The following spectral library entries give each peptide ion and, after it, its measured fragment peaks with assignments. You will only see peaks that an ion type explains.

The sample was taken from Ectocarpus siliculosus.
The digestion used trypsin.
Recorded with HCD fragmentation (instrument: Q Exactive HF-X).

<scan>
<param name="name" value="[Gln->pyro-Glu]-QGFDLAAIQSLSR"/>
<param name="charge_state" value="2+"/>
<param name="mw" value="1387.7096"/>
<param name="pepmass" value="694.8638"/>
<mz_values>101.071 120.081 157.134 173.130 175.119 185.129 201.123 229.119 235.107 242.150 245.128 262.151 263.103 288.134 316.129 403.160 431.156 462.268 516.244 544.240 573.304 590.326 615.276 686.313 703.408 774.448 845.483 958.565</mz_values>
<intensity_values>11 67 4 7 24 6 13 7 4 7 5 16 7 9 24 6 100 19 19 37 6 42 25 10 41 81 74 6</intensity_values>
<label>"Imm-Q" "Imm-F" "int. LA-28" "int. SL-28" "y1" "int. LA" "int. SL" "int. DL" "int. FD-28" "int. IQ" "y2-17" "y2" "int. FD" "a3" "b3" "a4" "b4" "y4" "a5" "b5" "y5-17" "y5" "b6" "b7" "y6" "y7" "y8" "y9"</label>
</scan>
Est. probability: 0.99

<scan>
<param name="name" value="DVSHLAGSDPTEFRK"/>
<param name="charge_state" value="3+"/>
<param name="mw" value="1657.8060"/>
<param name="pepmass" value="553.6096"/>
<mz_values>120.081 129.102 130.086 147.113 187.108 215.103 322.188 338.183 380.211 389.216 411.201 421.182 439.192 450.283 579.326 610.820 623.315 680.371 722.859 749.360 759.415 767.368 777.426 864.376 882.394 961.441</mz_values>
<intensity_values>25 48 17 28 61 16 9 14 13 100 8 11 29 25 40 6 19 56 7 7 11 8 43 8 41 26</intensity_values>
<label>"Imm-F" "y1-18" "y1-17" "y1" "a2" "b2" "int. HLA" "int. SHL" "y6-18^2" "y6^2" "a4" "b4-18" "b4" "y3" "y4" "y11^2" "b6" "y5" "y13^2" "b8-18" "y6-18" "b8" "y6" "b9-18" "b9" "b10-18"</label>
</scan>
Est. probability: 0.99

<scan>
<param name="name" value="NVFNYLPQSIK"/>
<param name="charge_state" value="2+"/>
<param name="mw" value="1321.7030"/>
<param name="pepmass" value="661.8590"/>
<mz_values>101.072 120.081 129.103 130.087 136.076 147.113 173.129 186.124 201.124 214.119 215.120 226.119 234.124 250.121 262.119 278.115 295.142 313.152 343.175 347.230 361.188 391.198 425.182 426.236 572.342 610.300 638.297 685.427 848.491 962.532 1092.582 1109.601</mz_values>
<intensity_values>2 35 13 5 14 10 4 100 3 37 3 6 2 2 11 3 3 6 2 7 10 2 7 4 53 3 3 11 9 10 2 17</intensity_values>
<label>"Imm-Q" "Imm-F" "y1-18" "y1-17" "Imm-Y" "y1" "int. SI-28" "a2" "int. SI" "b2" "b2 iso1" "int. PQ" "int. FN-28" "int. NY-28" "int. FN" "int. NY" "int. PQS-18" "int. PQS" "b3-18" "y3" "b3" "int. NYL" "int. FNY" "int. LPQS" "y5" "a5" "b5" "y6" "y7" "y8" "y9-17" "y9"</label>
</scan>
Est. probability: 0.99